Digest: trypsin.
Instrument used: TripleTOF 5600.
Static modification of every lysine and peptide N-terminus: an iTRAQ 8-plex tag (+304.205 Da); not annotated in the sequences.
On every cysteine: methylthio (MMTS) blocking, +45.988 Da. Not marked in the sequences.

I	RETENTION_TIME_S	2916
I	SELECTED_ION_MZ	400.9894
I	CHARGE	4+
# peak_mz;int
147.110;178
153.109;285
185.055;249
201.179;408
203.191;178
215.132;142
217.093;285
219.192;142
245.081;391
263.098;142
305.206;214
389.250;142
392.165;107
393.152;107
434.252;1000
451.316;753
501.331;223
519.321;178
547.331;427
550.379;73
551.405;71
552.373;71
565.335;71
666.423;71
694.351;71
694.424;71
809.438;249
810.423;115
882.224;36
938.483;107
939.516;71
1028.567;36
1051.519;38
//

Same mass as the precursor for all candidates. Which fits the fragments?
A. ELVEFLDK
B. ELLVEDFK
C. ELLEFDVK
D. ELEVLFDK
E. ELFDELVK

Pick E, ELFDELVK. Matched ions (b and y): 3 for A, 3 for B, 4 for C, 3 for D and 6 for E.

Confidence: secure
Marked peaks: y1 451.32, y2 550.38, b1 434.25, b2 547.33, b4 809.44, b5 938.48, a3 666.42